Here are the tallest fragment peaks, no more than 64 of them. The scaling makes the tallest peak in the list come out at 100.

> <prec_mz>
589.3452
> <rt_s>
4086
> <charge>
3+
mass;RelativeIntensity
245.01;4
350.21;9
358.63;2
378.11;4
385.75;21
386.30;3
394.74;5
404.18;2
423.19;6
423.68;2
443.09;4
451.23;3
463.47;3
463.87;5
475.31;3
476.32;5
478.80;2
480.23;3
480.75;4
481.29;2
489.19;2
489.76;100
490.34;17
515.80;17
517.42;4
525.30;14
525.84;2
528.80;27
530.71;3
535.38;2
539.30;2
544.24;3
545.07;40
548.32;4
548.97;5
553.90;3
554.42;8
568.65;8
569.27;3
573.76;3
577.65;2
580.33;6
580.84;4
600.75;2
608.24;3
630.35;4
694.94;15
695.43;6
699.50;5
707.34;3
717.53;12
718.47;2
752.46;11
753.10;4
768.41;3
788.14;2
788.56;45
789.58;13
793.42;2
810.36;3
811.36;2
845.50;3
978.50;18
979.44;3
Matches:
  [+304.2071]-VLISAPAK[+304.2071]DED | 0.99
Modified residues: a TMTpro tag on the N-terminus and a TMTpro tag on K8
Chemical formula: C66[13C]14H134N14[15N]4O25
Precursor error: +1.1 ppm
Share of listed intensity explained: 53%
Backbone bonds with an ion: 7 of 10
Protein match: NAD-dependent glyceraldehyde-3-phosphate dehydrogenase (KY5_1871c, A0A291Q5A1)
Species: Streptomyces formicae
Precursor neutral mass: 1765.014 Da
Termini: one end was not made by the enzyme
Order taken from the database: V1-L2, P6-A7, E10-D11
Fragment matches: 378.11 (y3+), 810.36 (y4+), 978.50 (y6+), 489.76 (y6++), 525.30 (y7++), 568.65 (y8++), 517.42 (b2+), 630.35 (b3+), 717.53 (b4+), 788.56 (b5+), 694.94 (b8++), 752.46 (b9++), 699.50 (b4-H2O+), 385.75 (b5-H2O++), 718.47 (b4+ 13C), 789.58 (b5+ 13C), 811.36 (y4+ 13C), 979.44 (y6+ 13C)

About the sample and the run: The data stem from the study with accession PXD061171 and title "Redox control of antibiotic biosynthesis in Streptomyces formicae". organism=Streptomyces formicae. Sample details: material: whole-cell biomass; medium: SFM agar; time: 5 days growth. The protein sample was treated with trypsin for digestion. Acquisition details: instrument Orbitrap Eclipse, fragmentation CID. Low-resolution MS/MS; allow 0.5 m/z on fragment masses.